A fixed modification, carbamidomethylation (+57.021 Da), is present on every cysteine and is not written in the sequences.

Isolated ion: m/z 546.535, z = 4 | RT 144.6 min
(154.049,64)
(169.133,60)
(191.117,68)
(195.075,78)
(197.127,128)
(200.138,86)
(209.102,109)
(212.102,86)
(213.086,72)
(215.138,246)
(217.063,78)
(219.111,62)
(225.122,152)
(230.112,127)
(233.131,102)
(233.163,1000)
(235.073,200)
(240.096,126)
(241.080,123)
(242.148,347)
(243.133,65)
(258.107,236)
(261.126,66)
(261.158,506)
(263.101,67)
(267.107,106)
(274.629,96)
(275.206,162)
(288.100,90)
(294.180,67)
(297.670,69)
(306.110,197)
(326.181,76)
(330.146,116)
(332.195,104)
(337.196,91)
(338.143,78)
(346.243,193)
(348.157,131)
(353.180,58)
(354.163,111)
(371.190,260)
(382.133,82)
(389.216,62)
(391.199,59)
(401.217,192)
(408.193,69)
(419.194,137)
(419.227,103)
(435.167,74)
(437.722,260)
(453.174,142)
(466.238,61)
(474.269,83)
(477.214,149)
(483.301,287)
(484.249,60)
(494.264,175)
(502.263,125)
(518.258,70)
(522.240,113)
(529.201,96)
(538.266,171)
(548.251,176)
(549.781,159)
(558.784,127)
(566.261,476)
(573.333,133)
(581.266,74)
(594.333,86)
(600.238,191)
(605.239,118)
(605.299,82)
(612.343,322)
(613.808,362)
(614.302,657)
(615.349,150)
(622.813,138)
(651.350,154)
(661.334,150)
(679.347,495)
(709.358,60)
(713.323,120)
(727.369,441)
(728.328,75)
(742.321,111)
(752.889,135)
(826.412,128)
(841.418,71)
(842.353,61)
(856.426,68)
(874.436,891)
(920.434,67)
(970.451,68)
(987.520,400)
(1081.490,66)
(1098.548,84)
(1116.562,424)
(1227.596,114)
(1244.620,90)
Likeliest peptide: LFASM[+15.9949]IFLQEIFDEHAKK, probability 99%
Modified residues: oxidation on M5 | Molecular formula: C102H155N23O28S | Share of listed intensity explained: 83% | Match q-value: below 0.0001 | Species: Sparus aurata | Neutral mass: 2182.111 Da
Matched peaks: {"a2": 233.163, "y7": 874.436, "y10-NH3(2+)": 614.302, "b2": 261.158, "b6": 679.347, "b5": 566.261, "y6": 727.369, "y9": 1116.562, "y8": 987.520, "y10-H2O(2+)": 613.808, "int(LQ)": 242.148, "y5": 612.343, "y4": 483.301, "y7(2+)": 437.722, "int(LQE)": 371.190, "int(EI-CO)": 215.138, "int(QE)": 258.107, "int(SM[+15.9949])": 235.073, "int(ASM[+15.9949])": 306.110, "y3": 346.243, "b4-H2O": 401.217, "b5-H2O": 548.251, "y8(2+)": 494.264, "a5": 538.266, "y2": 275.206, "y9-H2O(2+)": 549.781, "a6": 651.350, "int(EI-H2O)": 225.122, "b6-H2O": 661.334, "b6-CH4SO": 615.349, "int(FASM[+15.9949])": 453.174, "y10(2+)": 622.813, "int(ASM[+15.9949]I)": 419.194, "y12(2+)": 752.889, "int(SM[+15.9949]I)": 348.157, "b7": 826.412, "y9(2+)": 558.784, "int(QE-CO)": 230.112, "int(QE-H2O)": 240.096, "y12(3+)": 502.263, "int(SM[+15.9949]I-H2O)": 330.146, "y10-NH3": 1227.596, "int(HA)": 209.102, "int(EH)": 267.107, "b3": 332.195, "b4": 419.227, "int(M[+15.9949]I-CO)": 233.131, "int(FDEH)": 529.201, "int(HAK)": 337.196, "int(ASM[+15.9949]-H2O)": 288.100, "y10": 1244.620, "int(AK)": 200.138, "y5-H2O": 594.333, "y9-H2O": 1098.548, "int(DEH)": 382.133, "int(SM[+15.9949]-H2O)": 217.063, "int(EHA)": 338.143, "y17(4+)": 518.258, "int(M[+15.9949]IF)": 408.193, "y5-H2O(2+)": 297.670, "int(FA-CO)": 191.117, "y7-H2O": 856.426, "int(FD)": 263.101, "int(M[+15.9949]I)": 261.126, "int(EI)": 243.133, "int(FA)": 219.111, "int(FLQ)": 389.216, "int(EHAK)": 466.238, "y6-H2O": 709.358, "int(LQE-H2O)": 353.180}

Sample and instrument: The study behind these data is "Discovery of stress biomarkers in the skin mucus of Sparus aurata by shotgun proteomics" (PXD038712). organism=Sparus aurata. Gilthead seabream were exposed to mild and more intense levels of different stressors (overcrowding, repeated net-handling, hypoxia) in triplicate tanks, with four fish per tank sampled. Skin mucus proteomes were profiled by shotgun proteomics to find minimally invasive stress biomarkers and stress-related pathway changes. Recorded for this sample: material: skin mucus; treatment: hypoxia. Enzyme used for proteolysis: trypsin. The experiment used Q Exactive as its mass spectrometer.